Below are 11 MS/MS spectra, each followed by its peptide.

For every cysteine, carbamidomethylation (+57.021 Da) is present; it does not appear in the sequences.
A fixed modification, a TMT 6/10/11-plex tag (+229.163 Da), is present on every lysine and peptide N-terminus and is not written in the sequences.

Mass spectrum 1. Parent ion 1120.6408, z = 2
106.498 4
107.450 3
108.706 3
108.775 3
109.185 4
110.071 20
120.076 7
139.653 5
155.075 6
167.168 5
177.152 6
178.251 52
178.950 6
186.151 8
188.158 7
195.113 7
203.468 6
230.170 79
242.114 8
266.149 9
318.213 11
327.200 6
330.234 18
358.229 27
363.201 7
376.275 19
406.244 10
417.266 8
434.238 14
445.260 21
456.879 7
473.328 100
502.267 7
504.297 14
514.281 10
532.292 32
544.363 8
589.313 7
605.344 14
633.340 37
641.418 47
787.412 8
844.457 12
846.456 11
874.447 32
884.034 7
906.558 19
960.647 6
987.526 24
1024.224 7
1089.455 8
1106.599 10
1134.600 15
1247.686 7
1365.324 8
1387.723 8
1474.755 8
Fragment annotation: y1 +K = 376.28; y2 +P = 473.33; y3 +A = 544.36; y4 +P = 641.42; y7 +PPA = 906.56; b1 +Q = 358.23; b2 +S = 445.26; b3 +S = 532.29; b4 +T = 633.34; b6 +PG = 787.41; b7 +S = 874.45; b8 +L = 987.53; b9 +F = 1134.60; b10 +L = 1247.69; b3-H2O = 514.28; a1 = 330.23; a2 = 417.27; a3 = 504.30; a4 = 605.34; a7 = 846.46; a9 = 1106.60; internal PP = 195.11; internal PGS = 242.11; internal PPA = 266.15; internal PPAP = 363.20; internal PPAPA = 434.24; internal PGSLF = 502.27; tag ion = 230.17
Peptide call: QSSTPGSLFLSPPAPAPK (prob. 0.99)
Mods: only the fixed ones
Bonds covered: 14 of 17
Source protein: Serine/threonine-protein kinase WNK1 (WNK1, Q9H4A3)

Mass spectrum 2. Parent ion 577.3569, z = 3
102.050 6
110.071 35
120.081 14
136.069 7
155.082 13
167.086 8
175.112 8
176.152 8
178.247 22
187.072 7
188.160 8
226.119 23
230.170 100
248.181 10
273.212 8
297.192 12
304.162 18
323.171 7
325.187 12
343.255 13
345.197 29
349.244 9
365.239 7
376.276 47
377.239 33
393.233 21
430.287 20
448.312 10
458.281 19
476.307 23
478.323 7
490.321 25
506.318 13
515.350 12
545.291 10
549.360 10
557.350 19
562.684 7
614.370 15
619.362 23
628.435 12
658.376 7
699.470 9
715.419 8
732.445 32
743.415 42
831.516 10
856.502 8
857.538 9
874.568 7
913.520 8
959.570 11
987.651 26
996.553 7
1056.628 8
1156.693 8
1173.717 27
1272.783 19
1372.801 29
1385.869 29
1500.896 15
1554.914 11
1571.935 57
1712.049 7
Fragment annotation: y1 +K = 376.28; y6 = 874.57; y7 +L = 987.65; y9 +GE = 1173.72; y10 +V = 1272.78; y11 +L = 1385.87; b1 +D = 345.20; b2 +L = 458.28; b3 +V = 557.35; b4 +G = 614.37; b5 +E = 743.42; b6 +L = 856.50; b7 +G = 913.52; y2-NH3 = 515.35; y3-NH3 = 628.44; y4-NH3 = 699.47; y6-NH3 = 857.54; y9-NH3 = 1156.69; b8-H2O = 996.55; a2 = 430.29; a5 = 715.42; tag ion = 230.17
Peptide call: DLVGELGTALRK (prob. 0.99)
Mods: only the fixed ones
Bonds covered: 8 of 11
Source protein: Tissue alpha-L-fucosidase (FUCA1, P04066)

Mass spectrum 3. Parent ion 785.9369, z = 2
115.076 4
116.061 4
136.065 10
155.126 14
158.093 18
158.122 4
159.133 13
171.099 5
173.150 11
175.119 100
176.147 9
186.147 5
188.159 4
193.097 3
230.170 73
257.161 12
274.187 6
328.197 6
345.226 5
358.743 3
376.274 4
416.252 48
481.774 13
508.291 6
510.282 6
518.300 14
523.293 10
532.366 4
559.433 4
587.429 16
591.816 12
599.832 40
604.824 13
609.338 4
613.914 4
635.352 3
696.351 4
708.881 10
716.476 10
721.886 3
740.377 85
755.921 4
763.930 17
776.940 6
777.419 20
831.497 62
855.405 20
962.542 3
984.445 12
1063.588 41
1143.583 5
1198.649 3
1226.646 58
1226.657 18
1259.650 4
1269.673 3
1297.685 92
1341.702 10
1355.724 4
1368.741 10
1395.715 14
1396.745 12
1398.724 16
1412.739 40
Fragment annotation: y1 +R = 175.12; y2 +V = 274.19; y3 +A = 345.23; y4 +Y = 508.29; y5 +T = 609.34; y6 +M = 740.38; y7 +D = 855.41; y8 +E = 984.45; b1 +K = 587.43; b2 +E = 716.48; b3 +D = 831.50; b4 +M = 962.54; b4++ = 481.77; b5 +T = 1063.59; b6 +Y = 1226.65; b7 +A = 1297.69; b8 +V = 1396.75; y1-NH3 = 158.09; y2-NH3 = 257.16; y3-NH3 = 328.20; b5-H2O++ = 523.29; b6-H2O++ = 604.82; a1 = 559.43; a6 = 1198.65; parent-H2O++ = 776.94; parent-NH3++ = 777.42; tag ion = 230.17
Peptide call: KEDMTYAVR (prob. 0.99)
Mods: only the fixed ones
Bonds covered: 8 of 8
Source protein: Serine/arginine-rich splicing factor 1 (SRSF1, Q07955)

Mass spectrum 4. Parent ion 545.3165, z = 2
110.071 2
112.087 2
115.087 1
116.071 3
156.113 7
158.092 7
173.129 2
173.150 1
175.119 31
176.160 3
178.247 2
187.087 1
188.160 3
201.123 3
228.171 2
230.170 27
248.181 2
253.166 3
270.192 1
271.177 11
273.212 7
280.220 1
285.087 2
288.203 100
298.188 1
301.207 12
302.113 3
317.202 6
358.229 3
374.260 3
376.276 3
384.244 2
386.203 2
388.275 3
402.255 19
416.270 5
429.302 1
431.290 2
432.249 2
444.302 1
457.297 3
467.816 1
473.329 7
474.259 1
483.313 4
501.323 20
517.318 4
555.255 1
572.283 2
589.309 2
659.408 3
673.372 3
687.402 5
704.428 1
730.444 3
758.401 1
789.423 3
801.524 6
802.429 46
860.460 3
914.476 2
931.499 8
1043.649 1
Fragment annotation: y1 +R = 175.12; y2 +L = 288.20; y4 +WD = 589.31; y6 +TV = 789.42; b1 +A = 301.21; b2 +T = 402.26; b3 +V = 501.32; b4 +W = 687.40; b5 +D = 802.43; y1-NH3 = 158.09; y2-H2O = 270.19; y2-NH3 = 271.18; y3-NH3 = 386.20; y4-NH3 = 572.28; b2-H2O = 384.24; b3-H2O = 483.31; a1 = 273.21; a2 = 374.26; a3 = 473.33; a4 = 659.41; internal TV-CO = 173.13; internal TV = 201.12; internal WD = 302.11; imm R-NH3 = 112.09; tag ion = 230.17
Peptide call: ATVWDLR (prob. 0.99)
Mods: only the fixed ones
Bonds covered: 6 of 6
Source protein: Protein transport protein Sec31A (SEC31A, O94979)

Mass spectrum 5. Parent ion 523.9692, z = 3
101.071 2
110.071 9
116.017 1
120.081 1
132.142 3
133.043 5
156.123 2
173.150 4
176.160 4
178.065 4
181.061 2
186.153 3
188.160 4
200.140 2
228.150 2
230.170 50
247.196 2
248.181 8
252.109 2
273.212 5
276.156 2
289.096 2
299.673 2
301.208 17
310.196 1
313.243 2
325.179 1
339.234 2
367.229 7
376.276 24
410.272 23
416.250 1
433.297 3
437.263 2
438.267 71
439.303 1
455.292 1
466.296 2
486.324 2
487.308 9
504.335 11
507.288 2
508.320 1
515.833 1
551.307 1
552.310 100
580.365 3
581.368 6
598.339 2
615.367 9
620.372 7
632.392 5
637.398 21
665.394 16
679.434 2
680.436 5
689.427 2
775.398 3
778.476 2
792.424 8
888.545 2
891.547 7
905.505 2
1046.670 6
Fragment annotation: y1 +K = 376.28; y2 +Q = 504.34; y3 +Q = 632.39; y4 +C = 792.42; y5 +L = 905.51; b1 +A = 301.21; b2 +H = 438.27; b3 +N = 552.31; b4 +L = 665.39; b5 +L = 778.48; y2-H2O = 486.32; y2-NH3 = 487.31; y3-NH3 = 615.37; y4-NH3 = 775.40; a1 = 273.21; a2 = 410.27; a4 = 637.40; internal HN = 252.11; internal CQ = 289.10; imm Q = 101.07; imm H = 110.07; imm C(cam) = 133.04; tag ion = 230.17
Peptide call: AHNLLCQQK (prob. 0.99)
Mods: only the fixed ones
Bonds covered: 8 of 8
Source protein: 7-methylguanosine phosphate-specific 5'-nucleotidase (NT5C3B, Q969T7)

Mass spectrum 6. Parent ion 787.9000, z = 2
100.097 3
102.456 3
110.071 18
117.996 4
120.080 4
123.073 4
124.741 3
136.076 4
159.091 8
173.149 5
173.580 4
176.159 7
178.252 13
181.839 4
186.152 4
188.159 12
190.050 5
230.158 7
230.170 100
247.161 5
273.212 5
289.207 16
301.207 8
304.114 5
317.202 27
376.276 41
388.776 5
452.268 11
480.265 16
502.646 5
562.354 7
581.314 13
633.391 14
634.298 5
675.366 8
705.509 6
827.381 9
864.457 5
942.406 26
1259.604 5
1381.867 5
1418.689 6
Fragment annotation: y1 +K = 376.28; y2 +W = 562.35; y3 +A = 633.39; b1 +S = 317.20; b2 +Y = 480.27; b3 +T = 581.31; b5 +MD = 827.38; b6 +D = 942.41; a1 = 289.21; a2 = 452.27; imm Y = 136.08; imm W = 159.09; tag ion = 230.17
Peptide call: SYTMDDAWK (prob. 0.99)
Mods: only the fixed ones
Bonds covered: 7 of 8
Source protein: LIM domain only protein 7 (LMO7, Q8WWI1)

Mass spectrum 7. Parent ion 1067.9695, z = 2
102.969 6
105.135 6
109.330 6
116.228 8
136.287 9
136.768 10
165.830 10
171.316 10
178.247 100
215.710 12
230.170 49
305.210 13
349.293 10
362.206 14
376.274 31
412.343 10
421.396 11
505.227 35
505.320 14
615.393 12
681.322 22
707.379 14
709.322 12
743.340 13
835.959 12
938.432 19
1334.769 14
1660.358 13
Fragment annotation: y1 +K = 376.27; y2 +E = 505.32; y4 +SD = 707.38; b2 +CD = 505.23; b4 +GF = 709.32; a1 = 362.21; a4 = 681.32; tag ion = 230.17
Peptide call: CDGFLDCSDESDEK (prob. 0.90)
Mods: only the fixed ones
Bonds covered: 5 of 13
Source protein: Sortilin-related receptor (SORL1, Q92673)

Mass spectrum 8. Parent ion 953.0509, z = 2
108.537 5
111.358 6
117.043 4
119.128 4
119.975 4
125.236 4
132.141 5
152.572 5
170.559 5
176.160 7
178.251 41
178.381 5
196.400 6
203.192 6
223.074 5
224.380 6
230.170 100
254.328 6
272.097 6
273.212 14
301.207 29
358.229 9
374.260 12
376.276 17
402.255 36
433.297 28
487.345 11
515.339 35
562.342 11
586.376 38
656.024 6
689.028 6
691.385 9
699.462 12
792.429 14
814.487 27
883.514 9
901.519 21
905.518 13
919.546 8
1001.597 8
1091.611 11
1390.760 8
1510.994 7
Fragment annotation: y1 +K = 376.28; y2 +G = 433.30; y3 +E = 562.34; y4 +E = 691.39; y5 +T = 792.43; y6 +L = 905.52; y8 +SV = 1091.61; y11 +ALD = 1390.76; b1 +A = 301.21; b2 +T = 402.26; b3 +L = 515.34; b4 +A = 586.38; b5 +L = 699.46; b6 +D = 814.49; b7 +S = 901.52; b7-H2O = 883.51; a1 = 273.21; a2 = 374.26; a3 = 487.35; tag ion = 230.17
Peptide call: ATLALDSVLTEEGK (prob. 0.99)
Mods: only the fixed ones
Bonds covered: 13 of 13
Source protein: A-kinase anchor protein 13 (AKAP13, Q12802)

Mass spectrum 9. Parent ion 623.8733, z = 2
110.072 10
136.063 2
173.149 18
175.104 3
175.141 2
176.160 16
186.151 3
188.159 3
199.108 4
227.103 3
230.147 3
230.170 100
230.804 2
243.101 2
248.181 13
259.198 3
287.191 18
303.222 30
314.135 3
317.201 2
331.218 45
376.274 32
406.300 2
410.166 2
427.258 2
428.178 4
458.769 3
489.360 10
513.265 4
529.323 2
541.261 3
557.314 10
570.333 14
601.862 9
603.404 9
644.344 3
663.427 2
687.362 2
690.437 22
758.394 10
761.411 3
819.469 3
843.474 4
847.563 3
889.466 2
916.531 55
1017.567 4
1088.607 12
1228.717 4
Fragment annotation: y1 +K = 376.27; y2 +I = 489.36; y3 +N = 603.40; y4 +S = 690.44; y5 +E = 819.47; y6 +P = 916.53; y6++ = 458.77; b1 +T = 331.22; b3 +PE = 557.31; b4 +S = 644.34; b5 +N = 758.39; a1 = 303.22; a3 = 529.32; internal PE-CO = 199.11; internal PE = 227.10; internal PES = 314.14; internal PESN = 428.18; internal PESNI = 541.26; tag ion = 230.17
Peptide call: TPESNIK (prob. 0.99)
Mods: only the fixed ones
Bonds covered: 6 of 6
Source protein: Elongator complex protein 4 (ELP4, Q96EB1)

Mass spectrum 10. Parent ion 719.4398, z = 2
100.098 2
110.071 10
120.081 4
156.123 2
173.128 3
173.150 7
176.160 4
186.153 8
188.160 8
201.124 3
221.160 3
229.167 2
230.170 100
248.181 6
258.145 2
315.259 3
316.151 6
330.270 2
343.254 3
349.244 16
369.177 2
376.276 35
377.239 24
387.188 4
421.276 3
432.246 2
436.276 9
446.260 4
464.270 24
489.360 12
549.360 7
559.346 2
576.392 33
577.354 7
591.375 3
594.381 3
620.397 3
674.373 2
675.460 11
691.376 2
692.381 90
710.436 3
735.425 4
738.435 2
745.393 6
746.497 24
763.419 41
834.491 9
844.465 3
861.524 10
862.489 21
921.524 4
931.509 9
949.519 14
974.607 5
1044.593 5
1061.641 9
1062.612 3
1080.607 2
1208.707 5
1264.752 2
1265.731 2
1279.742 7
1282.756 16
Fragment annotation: y1 +K = 376.28; y2 +L = 489.36; y3 +S = 576.39; y4 +V = 675.46; y5 +A = 746.50; y6 +D = 861.52; y7 +L = 974.61; y8 +S = 1061.64; b1 +F = 377.24; b2 +S = 464.27; b3 +L = 577.35; b4 +D = 692.38; b5 +A = 763.42; b6 +V = 862.49; b7 +S = 949.52; b8 +L = 1062.61; b2-H2O = 446.26; b3-H2O = 559.35; b4-H2O = 674.37; b7-H2O = 931.51; b8-H2O = 1044.59; a1 = 349.24; a2 = 436.28; a3 = 549.36; a5 = 735.43; a6 = 834.49; a7 = 921.52; parent-H2O++ = 710.44; internal SL-CO = 173.13; internal SL = 201.12; internal AVS = 258.15; internal SLD = 316.15; internal SLDA = 387.19; imm F = 120.08; tag ion = 230.17
Peptide call: FSLDAVSLK (prob. 0.99)
Mods: only the fixed ones
Bonds covered: 8 of 8
Source protein: Cytoplasmic dynein 1 light intermediate chain 1 (DYNC1LI1, Q9Y6G9)

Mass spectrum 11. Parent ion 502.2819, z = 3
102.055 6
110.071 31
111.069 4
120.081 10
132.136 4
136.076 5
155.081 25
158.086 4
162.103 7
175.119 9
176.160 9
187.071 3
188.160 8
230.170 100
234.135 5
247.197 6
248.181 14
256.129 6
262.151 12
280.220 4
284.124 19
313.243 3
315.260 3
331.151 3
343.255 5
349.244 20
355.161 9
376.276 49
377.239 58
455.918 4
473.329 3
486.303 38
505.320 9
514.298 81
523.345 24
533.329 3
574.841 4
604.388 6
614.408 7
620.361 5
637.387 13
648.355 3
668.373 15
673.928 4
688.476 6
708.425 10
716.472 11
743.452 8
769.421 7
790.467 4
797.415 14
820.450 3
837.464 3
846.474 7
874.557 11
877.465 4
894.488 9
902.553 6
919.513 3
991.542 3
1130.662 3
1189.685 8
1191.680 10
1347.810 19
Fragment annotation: y1 +K = 376.28; y2 +F = 523.35; y3 +N = 637.39; y4 +A = 708.43; y5 +E = 837.46; y6 +G = 894.49; y7 +P = 991.54; b1 +F = 377.24; b2 +H = 514.30; b4 +PG = 668.37; b5 +E = 797.42; y3-NH3 = 620.36; y6-NH3 = 877.47; a1 = 349.24; a2 = 486.30; a5 = 769.42; internal PG = 155.08; internal GE = 187.07; internal PGE = 284.12; internal PGEA = 355.16; imm E = 102.06; imm H = 110.07; imm F = 120.08; tag ion = 230.17
Peptide call: FHPGEANFK (prob. 0.99)
Mods: only the fixed ones
Bonds covered: 8 of 8
Source protein: Zinc fingers and homeoboxes protein 2 (ZHX2, Q9Y6X8)

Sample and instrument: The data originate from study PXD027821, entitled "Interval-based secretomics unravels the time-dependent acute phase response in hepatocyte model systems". Sampled organism(s): Homo sapiens. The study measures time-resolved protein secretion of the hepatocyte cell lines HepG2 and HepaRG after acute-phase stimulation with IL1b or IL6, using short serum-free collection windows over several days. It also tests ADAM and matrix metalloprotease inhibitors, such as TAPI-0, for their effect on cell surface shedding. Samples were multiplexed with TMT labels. Secretomes dried, processed by SP3, digested with trypsin/LysC, TMT-labelled, pooled, high-pH reversed-phase fractionated into 8 fractions; nanoLC C18 50 cm, DDA on Q Exactive Plus or Orbitrap Fusion Lumos. Digest: trypsin.